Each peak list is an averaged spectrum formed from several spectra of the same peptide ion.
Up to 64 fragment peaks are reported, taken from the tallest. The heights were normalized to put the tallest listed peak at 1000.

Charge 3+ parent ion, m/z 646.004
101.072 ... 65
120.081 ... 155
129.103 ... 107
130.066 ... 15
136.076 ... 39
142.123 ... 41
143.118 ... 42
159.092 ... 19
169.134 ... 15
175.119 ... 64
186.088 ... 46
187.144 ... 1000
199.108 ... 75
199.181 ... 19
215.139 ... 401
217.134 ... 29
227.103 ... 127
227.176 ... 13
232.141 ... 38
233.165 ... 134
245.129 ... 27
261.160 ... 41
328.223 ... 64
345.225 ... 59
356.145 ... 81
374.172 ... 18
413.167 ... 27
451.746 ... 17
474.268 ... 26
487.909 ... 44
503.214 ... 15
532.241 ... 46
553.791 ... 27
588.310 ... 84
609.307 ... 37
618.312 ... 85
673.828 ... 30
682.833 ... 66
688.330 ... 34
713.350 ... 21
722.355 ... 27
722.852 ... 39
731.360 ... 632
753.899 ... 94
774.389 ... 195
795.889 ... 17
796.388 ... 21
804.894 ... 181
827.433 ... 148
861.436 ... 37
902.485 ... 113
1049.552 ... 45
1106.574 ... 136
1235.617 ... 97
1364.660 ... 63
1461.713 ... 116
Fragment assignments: 175.12 (y1), 232.14 (y2), 345.23 (y3), 474.27 (y4), 588.31 (y5), 774.39 (y6), 902.49 (y7), 451.75 (y7(2+)), 1049.55 (y8), 1106.57 (y9), 553.79 (y9(2+)), 1235.62 (y10), 618.31 (y10(2+)), 1364.66 (y11), 682.83 (y11(2+)), 1461.71 (y12), 731.36 (y12(2+)), 804.89 (y13(2+)), 861.44 (y14(2+)), 215.14 (b2), 328.22 (b3), 796.39 (b13(2+)), 609.31 (y10-H2O(2+)), 673.83 (y11-H2O(2+)), 722.36 (y12-H2O(2+)), 795.89 (y13-H2O(2+)), 187.14 (a2), 199.11 (int(PE-CO)), 199.18 (int(II-CO)), 217.13 (int(FP-CO)), 227.10 (int(PE)), 227.18 (int(II)), 233.17 (int(IF-CO)), 245.13 (int(FP)), 261.16 (int(IF)), 356.15 (int(PEE)), 374.17 (int(FPE)), 413.17 (int(PEEG)), 503.21 (int(FPEE)), 688.33 (int(PEEGFK)), 120.08 (imm(F)), 159.09 (imm(W)), 722.85 (y12-H2O(2+) 13C)
Rank 1: TIIFPEEGFKWNELGR 0.99
Modifications: none; Chemical formula: C91H134N22O25; Calculated mass: 1934.9890 Da; Matched intensity: 86%

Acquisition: Organism of origin: Escherichia coli. These are HCD spectra.